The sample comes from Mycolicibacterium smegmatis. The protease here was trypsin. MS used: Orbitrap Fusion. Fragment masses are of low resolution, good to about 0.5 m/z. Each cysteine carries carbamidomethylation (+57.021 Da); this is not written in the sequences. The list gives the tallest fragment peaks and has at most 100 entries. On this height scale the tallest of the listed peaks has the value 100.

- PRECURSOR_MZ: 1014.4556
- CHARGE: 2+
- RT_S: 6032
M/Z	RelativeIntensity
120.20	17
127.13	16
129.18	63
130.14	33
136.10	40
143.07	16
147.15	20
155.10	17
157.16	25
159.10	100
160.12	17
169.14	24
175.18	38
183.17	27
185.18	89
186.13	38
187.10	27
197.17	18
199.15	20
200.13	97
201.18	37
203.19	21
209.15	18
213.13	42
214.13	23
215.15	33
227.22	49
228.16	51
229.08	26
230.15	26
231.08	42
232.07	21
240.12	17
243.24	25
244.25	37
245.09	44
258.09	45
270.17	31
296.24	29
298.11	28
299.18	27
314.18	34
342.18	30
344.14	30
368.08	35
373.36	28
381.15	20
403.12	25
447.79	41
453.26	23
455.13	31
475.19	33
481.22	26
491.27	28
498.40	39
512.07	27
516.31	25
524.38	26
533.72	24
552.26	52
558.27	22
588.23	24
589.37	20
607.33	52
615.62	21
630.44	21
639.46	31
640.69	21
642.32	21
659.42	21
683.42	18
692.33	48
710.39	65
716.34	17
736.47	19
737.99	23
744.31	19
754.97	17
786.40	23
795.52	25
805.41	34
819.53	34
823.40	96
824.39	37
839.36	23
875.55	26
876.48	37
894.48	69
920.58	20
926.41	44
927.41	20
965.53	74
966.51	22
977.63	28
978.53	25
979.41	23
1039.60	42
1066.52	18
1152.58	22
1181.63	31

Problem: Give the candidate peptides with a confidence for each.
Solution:
* HDDLASALAATDLDEDDLAG | 0.99

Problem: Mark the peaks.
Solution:
129.18  y2-H2O
147.15  y2
368.08  b3
453.26  a4
481.22  b4
524.38  a5
552.26  b5
639.46  b6
692.33  b7-H2O
710.39  b7
716.34  y7-H2O
795.52  a8
805.41  b8-H2O
823.40  b8
824.39  b8 M+1
876.48  b9-H2O
894.48  b9
965.53  b10
966.51  b10 M+1
1066.52  b11
1181.63  b12

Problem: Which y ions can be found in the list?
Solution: y2.